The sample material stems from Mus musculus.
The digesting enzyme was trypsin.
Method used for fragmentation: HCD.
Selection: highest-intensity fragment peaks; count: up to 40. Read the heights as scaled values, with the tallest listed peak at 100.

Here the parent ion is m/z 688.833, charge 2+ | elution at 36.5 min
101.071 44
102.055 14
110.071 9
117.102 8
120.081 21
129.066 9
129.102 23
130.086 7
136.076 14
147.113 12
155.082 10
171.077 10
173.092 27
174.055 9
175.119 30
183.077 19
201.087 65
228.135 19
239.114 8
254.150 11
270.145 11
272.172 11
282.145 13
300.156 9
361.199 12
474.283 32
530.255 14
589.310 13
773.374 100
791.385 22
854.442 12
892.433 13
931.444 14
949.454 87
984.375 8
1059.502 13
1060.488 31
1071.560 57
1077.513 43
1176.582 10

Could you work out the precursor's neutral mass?
Computed: 1375.651 Da. Method: (m/z − 1.00728) × 2.

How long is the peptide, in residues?
Its length is 11 residues.

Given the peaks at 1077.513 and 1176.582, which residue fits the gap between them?
That is a gap of 99.069, so it matches valine (V) (residue mass 99.068).

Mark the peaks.
175.12 (y1 +R); 361.20 (y2 +W); 474.28 (y3 +L); 589.31 (y4 +D); 791.39 (y5 +W[+15.9949]); 892.43 (y6 +T); 949.45 (y7 +G); 1077.51 (y8 +Q); 1176.58 (y9 +V); 201.09 (b2 +EA); 300.16 (b3 +V); 773.37 (y5-H2O); 931.44 (y7-H2O); 1059.50 (y8-H2O); 1060.49 (y8-NH3); 530.26 (y8-H2O++); 183.08 (b2-H2O); 282.15 (b3-H2O); 102.06 (a1); 173.09 (a2); 228.14 (internal-VQ); 101.07 (immonium Q)

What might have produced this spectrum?
EAVQGTW[+15.9949]DLWR
Estimated confidence: 90%

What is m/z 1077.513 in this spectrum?
Peak at m/z 1077.513, assigned y8: the last 8 residues (QGTWDLWR), charge 1+.